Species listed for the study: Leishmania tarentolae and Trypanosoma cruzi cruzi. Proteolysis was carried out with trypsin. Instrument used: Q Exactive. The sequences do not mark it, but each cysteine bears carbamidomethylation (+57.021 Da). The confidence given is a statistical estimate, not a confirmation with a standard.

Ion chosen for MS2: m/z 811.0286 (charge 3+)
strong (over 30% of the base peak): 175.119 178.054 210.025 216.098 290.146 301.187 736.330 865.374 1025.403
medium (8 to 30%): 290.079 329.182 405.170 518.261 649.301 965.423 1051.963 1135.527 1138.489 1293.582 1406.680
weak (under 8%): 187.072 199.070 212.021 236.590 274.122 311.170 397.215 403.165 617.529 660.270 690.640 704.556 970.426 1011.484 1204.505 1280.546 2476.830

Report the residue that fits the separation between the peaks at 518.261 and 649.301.
Observed difference: 131.040. Matching residue: methionine (M). Residue mass: 131.040.

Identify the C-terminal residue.
R, arginine.

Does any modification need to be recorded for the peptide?
No, nothing to report.

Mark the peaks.
175.12 (y1 +R), 290.15 (y2 +D), 405.17 (y3 +D), 518.26 (y4 +L), 649.30 (y5 +M), 736.33 (y6 +S), 865.37 (y7 +E), 1025.40 (y8 +C), 1138.49 (y9 +L), 1280.55 (y11 +AA), 970.43 (y16^2+), 1051.96 (y17^2+ +Y), 216.10 (b3 +SAG), 329.18 (b4 +L), 1293.58 (b12), 1406.68 (b13 +L), 311.17 (b4-18), 301.19 (a4), 187.07 (internal-DA), 274.12 (internal-LC), 290.08 (internal-CE), 403.17 (internal-LCE)

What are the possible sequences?
SAGLYDWSRDAALCESMLDDR
Probability correct: 99%
Not ruled out: none found

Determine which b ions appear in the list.
b3, b4, b12 and b13.

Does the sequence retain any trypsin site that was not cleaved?
Missed sites: 1, after R9.

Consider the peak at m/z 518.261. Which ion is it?
The ion at m/z 518.261 is y4, corresponding to the last 4 residues (LDDR), charge 1+.